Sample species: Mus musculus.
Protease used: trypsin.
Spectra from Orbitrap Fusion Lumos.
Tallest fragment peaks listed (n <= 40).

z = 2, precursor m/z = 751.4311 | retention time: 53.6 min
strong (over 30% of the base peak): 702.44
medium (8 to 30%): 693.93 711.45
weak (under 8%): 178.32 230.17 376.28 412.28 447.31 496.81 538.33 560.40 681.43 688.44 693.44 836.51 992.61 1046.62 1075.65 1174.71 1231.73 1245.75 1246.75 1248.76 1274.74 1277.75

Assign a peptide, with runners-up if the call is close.
  [TMT6plex]-VT[Phospho]RFEIAK[TMT6plex] (confidence 0.99)

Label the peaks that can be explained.
376.28 = y1 +K[TMT6plex], 447.31 = y2 +A, 560.40 = y3 +I, 836.51 = y5 +FE, 992.61 = y6 +R, 496.81 = y6²⁺, 1075.65 = y7-H3PO4, 538.33 = y7-H3PO4²⁺, 412.28 = b2-H3PO4, 702.44 = prec-H3PO4²⁺, 230.17 = cleaved tag

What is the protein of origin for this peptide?
Titin (Ttn, A2ASS6), residues 25766 to 25773.